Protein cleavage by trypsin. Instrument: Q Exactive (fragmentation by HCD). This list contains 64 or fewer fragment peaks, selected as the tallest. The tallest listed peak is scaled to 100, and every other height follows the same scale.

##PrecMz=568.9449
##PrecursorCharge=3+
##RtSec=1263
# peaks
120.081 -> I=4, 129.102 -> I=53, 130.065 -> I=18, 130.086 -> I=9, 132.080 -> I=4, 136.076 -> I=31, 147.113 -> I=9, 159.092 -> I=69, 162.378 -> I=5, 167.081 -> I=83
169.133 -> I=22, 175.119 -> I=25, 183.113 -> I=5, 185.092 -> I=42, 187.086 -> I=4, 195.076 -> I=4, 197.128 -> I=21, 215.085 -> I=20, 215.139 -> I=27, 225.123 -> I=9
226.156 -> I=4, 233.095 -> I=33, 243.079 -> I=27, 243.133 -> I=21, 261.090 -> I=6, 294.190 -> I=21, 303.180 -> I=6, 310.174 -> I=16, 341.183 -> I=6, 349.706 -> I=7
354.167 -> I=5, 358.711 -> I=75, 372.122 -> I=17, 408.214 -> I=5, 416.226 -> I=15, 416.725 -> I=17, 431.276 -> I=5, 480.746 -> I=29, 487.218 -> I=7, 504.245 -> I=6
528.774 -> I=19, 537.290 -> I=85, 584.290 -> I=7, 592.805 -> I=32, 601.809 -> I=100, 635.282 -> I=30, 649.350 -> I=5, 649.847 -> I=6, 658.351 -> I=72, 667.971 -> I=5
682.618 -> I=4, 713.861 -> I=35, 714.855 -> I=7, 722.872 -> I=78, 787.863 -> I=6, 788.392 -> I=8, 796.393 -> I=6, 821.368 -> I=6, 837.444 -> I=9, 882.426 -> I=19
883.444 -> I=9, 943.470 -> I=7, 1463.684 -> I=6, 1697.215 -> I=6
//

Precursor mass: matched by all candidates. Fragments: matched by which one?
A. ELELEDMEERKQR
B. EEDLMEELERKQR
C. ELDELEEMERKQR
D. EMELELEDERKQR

D, namely EMELELEDERKQR. Series b and y, matched ions: 7 for A, 6 for B, 7 for C and 13 for D.

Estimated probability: 99%
Fragment ions: 175.119 y1 | 215.139 int(EL-CO) | 225.123 int(EL-H2O) | 233.095 a2 | 243.079 b2-H2O | 243.133 int(EL) | 261.090 b2 | 294.190 y4²⁺ | 303.180 y2 | 349.706 y5-H2O²⁺ | 358.711 y5²⁺ | 372.122 b3-H2O | 416.226 y6²⁺ | 431.276 y3 | 480.746 y7²⁺ | 528.774 y8-NH3²⁺ | 537.290 y8²⁺ | 592.805 y9-H2O²⁺ | 601.809 y9²⁺ | 649.350 y10-H2O²⁺ | 649.847 y10-H2O²⁺ iso1 | 658.351 y10²⁺ | 713.861 y11-H2O²⁺ | 722.872 y11²⁺ | 788.392 y12²⁺